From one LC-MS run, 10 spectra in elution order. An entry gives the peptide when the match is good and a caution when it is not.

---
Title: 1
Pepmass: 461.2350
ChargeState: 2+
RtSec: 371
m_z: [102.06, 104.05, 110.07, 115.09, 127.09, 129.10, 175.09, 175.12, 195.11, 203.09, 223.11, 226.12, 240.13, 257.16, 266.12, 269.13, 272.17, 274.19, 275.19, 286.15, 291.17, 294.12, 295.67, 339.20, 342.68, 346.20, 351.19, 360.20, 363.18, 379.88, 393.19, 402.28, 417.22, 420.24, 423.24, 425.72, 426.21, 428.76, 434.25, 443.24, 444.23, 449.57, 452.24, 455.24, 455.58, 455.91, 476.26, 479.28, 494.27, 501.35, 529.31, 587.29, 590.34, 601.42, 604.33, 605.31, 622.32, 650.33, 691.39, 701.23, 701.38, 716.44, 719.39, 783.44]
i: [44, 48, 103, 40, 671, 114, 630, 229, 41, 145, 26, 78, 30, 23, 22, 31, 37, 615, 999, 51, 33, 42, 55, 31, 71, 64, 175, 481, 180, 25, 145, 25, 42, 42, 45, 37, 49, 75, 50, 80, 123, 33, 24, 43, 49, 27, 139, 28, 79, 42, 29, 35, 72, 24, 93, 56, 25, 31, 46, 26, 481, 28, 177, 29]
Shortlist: {"KMGEMAVR": "toss-up"}
Explained peaks:
175.12: y1
274.19: y2
476.26: y4
605.31: y5
257.16: y2-17
587.29: y5-18
102.06: imm. E
104.05: imm. M

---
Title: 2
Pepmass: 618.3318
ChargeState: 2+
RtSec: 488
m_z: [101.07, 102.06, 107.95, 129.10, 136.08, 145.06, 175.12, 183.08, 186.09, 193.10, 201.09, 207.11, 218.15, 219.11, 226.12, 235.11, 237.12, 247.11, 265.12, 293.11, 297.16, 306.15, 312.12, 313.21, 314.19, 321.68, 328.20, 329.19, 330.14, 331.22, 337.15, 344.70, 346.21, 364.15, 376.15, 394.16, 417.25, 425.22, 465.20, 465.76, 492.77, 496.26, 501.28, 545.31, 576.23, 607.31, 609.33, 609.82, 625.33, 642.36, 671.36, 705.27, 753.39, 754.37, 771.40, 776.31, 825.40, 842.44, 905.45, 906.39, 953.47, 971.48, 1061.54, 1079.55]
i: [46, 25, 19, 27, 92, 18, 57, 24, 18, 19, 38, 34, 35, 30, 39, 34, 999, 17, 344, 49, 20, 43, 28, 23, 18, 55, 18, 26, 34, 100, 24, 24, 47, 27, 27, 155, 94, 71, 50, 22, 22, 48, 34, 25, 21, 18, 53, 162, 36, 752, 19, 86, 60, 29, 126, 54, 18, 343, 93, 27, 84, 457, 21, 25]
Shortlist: none found
Seems to contain ions of: TYEAEPQAQAK, charge 2, m/z 618.30; its peaks: y2 218.15, b2 265.12, y3 346.21, b3 394.16, b4 465.20, y5 545.31, y6 642.36, y7 771.40, y8 842.44, y9 971.48

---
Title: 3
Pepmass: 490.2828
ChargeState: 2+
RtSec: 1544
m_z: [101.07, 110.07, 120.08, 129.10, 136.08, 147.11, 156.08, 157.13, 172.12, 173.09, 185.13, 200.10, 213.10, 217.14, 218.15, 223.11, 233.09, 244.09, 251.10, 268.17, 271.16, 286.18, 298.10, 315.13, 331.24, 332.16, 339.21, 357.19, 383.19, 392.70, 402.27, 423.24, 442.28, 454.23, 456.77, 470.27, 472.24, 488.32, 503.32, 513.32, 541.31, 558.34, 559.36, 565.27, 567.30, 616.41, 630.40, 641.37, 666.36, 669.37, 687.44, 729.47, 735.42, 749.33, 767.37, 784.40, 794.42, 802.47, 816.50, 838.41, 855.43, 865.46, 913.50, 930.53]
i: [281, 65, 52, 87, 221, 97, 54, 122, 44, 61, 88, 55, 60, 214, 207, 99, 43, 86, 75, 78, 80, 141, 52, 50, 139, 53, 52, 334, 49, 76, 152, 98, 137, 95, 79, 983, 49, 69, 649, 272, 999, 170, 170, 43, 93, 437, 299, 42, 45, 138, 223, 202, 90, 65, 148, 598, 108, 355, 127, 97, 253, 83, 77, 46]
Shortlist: {"YSVAASLLR": "very likely"}
Monoisotopic mass: 978.5498 Da; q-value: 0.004
Explained peaks:
488.32: y4
559.36: y5
630.40: y6
729.47: y7
816.50: y8
251.10: b2
233.09: b2-18
332.16: b3-18
223.11: a2
136.08: imm. Y
Probably co-isolated: RAELAQDAITALAK, charge 3, m/z 490.95; its peaks: y1 147.11, y2 218.15, y3 331.24, y4 402.27, b4 470.27, y5 503.32, b5 541.31, y6 616.41, b6 669.37, y7 687.44, b7 784.40, y8 802.47, b8 855.43, y9 930.53

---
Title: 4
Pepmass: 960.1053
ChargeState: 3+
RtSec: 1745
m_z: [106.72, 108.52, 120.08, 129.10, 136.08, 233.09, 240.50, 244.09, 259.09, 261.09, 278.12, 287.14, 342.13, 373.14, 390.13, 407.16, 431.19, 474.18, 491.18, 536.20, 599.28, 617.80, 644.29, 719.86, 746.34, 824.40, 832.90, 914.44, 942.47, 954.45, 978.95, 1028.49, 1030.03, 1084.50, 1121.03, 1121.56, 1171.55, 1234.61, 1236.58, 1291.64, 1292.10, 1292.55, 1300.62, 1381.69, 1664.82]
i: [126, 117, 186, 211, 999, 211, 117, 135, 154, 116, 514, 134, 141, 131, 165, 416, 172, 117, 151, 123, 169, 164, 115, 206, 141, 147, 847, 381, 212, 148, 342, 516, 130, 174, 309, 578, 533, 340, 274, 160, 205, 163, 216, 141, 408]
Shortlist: none found

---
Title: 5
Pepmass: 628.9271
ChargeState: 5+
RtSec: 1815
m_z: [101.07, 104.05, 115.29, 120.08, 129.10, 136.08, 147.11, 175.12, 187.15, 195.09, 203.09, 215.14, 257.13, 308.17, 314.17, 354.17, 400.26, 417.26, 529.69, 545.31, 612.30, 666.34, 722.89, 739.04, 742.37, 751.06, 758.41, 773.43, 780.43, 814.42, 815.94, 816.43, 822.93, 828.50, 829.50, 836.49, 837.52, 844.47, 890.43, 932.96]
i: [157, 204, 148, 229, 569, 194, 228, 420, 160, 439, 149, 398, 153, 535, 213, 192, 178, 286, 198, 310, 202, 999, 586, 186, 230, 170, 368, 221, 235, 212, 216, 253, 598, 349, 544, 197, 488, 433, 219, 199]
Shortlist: no confident match

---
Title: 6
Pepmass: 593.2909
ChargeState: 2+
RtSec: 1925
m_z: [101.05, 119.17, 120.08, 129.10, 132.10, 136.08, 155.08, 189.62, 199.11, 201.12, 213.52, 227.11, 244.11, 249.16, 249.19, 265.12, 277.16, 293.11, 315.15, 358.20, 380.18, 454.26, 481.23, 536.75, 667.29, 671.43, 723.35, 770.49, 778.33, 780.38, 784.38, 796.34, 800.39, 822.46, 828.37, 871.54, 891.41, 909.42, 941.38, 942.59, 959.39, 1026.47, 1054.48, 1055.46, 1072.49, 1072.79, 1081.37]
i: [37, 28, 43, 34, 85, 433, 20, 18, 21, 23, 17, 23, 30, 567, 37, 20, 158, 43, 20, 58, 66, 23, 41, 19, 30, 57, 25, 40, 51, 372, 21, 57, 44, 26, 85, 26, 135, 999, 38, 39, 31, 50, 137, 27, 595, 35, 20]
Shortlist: unidentified

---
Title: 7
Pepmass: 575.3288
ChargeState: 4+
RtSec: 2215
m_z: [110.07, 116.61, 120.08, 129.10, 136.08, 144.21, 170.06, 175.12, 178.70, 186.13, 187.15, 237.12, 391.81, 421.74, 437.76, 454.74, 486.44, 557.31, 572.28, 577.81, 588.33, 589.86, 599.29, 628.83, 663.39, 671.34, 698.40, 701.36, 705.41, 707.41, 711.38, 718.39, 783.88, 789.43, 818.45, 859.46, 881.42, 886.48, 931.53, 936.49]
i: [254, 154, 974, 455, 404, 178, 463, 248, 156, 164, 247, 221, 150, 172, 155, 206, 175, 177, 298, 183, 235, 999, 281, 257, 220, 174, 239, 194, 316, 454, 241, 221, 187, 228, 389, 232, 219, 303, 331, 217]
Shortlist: {"RRPGLTVIGLDFSPAMLEVAR": "very likely"}
Monoisotopic mass: 2297.2678 Da; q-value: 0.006
Explained peaks:
175.12: y1
718.39: y6
789.43: y7
886.48: y8
589.86: b11^2
663.39: b12^2
701.36: y6-17
698.40: b13-17^2
120.08: imm. F

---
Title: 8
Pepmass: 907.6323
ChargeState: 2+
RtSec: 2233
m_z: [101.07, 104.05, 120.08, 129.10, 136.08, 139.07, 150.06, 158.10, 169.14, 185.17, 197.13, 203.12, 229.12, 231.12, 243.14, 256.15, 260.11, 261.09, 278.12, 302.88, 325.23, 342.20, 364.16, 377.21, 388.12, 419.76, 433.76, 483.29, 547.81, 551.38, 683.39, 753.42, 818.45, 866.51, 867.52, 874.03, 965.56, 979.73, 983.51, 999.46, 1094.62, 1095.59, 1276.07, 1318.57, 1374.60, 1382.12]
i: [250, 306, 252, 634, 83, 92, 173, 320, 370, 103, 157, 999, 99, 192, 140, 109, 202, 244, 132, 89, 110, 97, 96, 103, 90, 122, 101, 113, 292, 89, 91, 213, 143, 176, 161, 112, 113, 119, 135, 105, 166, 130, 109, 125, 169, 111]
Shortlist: no peptide assigned

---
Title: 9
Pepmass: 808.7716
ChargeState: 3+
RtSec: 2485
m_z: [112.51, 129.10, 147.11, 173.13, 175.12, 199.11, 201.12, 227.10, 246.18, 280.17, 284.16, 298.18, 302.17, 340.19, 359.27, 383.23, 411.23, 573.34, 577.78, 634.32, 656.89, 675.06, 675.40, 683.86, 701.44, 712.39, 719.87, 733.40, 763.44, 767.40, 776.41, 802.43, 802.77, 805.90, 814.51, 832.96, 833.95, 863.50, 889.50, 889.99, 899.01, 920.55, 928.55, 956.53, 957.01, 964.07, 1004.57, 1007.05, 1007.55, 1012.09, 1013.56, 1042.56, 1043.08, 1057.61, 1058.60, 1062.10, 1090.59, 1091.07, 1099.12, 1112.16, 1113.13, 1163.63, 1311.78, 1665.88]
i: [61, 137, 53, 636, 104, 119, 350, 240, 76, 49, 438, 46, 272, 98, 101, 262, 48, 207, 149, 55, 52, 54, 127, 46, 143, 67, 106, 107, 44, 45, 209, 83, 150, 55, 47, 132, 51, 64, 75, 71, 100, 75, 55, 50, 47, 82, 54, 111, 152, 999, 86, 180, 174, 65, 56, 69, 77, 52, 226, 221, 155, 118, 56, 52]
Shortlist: unknown

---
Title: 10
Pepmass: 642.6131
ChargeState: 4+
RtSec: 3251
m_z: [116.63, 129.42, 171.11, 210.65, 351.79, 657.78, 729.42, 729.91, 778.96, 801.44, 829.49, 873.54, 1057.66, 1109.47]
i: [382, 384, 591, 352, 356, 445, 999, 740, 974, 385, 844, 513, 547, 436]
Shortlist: {"GLVAHYSLADIVTTSPLVQEVINK": "long shot"}
Explained peaks:
829.49: y7
171.11: b2

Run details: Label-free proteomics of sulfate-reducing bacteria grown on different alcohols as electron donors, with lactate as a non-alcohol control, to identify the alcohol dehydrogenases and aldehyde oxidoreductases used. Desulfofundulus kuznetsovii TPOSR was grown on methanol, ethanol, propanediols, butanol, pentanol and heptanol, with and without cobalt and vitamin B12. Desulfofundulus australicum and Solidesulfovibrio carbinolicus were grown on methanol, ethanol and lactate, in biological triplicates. The sample: material: cells; genotype: wild type; treatment: electron donor: ethanol; dose: 20 mM; medium: sulfate basal medium with cobalt and vitamin B12; time: mid-exponential phase. Digestion of the proteins employed trypsin. The fragmentation method was HCD, and the measurements were made on Orbitrap Exploris 480.